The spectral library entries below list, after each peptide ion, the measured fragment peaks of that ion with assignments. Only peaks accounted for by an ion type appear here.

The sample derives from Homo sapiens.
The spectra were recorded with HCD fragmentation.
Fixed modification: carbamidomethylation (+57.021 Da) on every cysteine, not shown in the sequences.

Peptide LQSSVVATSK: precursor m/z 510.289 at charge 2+
101.071|0.037 <imm Q>
129.102|0.185 <y1-H2O>
147.113|0.074 <y1>
225.123|0.226 <b2-NH3>
234.144|0.120 <y2>
242.148|0.411 <b2>
256.128|0.065 <int(SSV-H2O)>
274.138|0.090 <int(SSV)>
329.183|0.036 <b3>
335.193|0.148 <y3>
373.205|0.040 <int(SSVV)>
406.229|0.222 <y4>
444.741|0.166 <y9-H2O^2+>
505.295|0.208 <y5>
604.366|0.035 <y6>
691.395|0.151 <y7>
760.414|0.039 <y8-H2O>
778.426|1.000 <y8>
889.459|0.182 <y9-NH3>
906.479|0.081 <y9>
Confidence: 0.99

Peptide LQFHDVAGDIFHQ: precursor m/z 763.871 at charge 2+
101.071|0.175 <imm Q>
110.072|1.000 <imm H>
120.081|0.704 <imm F>
129.066|0.089 <y1-H2O>
147.076|0.201 <y1>
242.150|0.264 <b2>
284.135|0.402 <y2>
400.163|0.114 <int(FHD)>
431.204|0.093 <y3>
641.300|0.124 <b5>
740.371|0.093 <b6>
787.374|0.106 <y7>
983.456|0.145 <b9>
1001.469|0.130 <y9>
1096.540|0.166 <b10>
1243.607|0.096 <b11>
Confidence: 0.99

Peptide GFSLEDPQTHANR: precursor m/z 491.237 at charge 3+
110.072|0.102 <imm H>
120.081|1.000 <imm F>
173.128|0.388 <int(SL-CO)>
175.119|0.181 <y1>
177.102|0.614 <a2>
183.113|0.135 <int(SL-H2O)>
201.123|0.271 <int(SL)>
205.097|0.177 <b2>
226.118|0.096 <int(PQ)>
274.119|0.077 <b3-H2O>
292.129|0.077 <b3>
360.199|0.118 <y3>
412.211|0.548 <y7^2+>
469.725|0.098 <y8^2+>
497.258|0.099 <y4>
525.245|0.122 <y9-H2O^2+>
590.787|0.066 <y10^2+>
598.308|0.165 <y5>
634.305|0.087 <y11^2+>
726.362|0.057 <y6>
823.415|0.271 <y7>
Confidence: 0.99